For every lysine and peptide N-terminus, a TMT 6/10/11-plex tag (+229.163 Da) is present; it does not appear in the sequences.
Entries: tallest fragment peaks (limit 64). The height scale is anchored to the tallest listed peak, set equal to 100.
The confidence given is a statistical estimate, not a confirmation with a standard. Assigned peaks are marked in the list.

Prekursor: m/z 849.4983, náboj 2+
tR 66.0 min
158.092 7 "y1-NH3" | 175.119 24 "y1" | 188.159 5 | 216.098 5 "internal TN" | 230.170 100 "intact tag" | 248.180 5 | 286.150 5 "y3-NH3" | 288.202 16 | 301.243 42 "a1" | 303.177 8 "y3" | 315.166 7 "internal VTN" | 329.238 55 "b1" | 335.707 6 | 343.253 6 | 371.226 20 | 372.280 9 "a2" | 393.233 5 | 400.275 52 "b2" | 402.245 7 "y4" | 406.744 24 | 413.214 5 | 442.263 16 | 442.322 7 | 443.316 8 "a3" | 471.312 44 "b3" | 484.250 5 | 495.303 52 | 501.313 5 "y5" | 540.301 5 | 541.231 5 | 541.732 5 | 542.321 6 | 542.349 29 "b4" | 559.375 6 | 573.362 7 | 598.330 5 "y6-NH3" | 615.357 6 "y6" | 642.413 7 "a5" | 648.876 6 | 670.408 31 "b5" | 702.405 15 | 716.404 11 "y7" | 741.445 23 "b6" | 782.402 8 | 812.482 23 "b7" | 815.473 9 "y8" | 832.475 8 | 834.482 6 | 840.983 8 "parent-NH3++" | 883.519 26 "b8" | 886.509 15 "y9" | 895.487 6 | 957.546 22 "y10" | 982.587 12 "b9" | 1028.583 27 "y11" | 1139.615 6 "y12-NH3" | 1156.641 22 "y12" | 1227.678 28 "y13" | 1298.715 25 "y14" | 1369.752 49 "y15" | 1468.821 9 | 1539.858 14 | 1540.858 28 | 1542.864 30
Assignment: VAAAQAAAVTNVVAGR [99%]
Formula: C70[13C]4H129N22[15N]O22 | Theoretical neutral mass: 1696.9787 Da | Error: +2.0 ppm | Share of listed intensity explained: 69% | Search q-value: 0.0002 | Protein match: Calcium-dependent secretion activator (Cadps, Q9NHE5) | Location: 1410-1425 | Taxon: Drosophila melanogaster | Neutral mass: 1696.982 Da | Stretches of unproven order: A14-G15

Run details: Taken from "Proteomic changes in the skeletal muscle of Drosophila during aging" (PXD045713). The sample is from Drosophila melanogaster. Sample details: run type: fraction series; strain: w1118; material: thorax (skeletal muscle), male; mixed conditions: age 1 week and 8 weeks; fraction: 1. Protease used: trypsin. MS instrument: Orbitrap Fusion | fragmentation: HCD.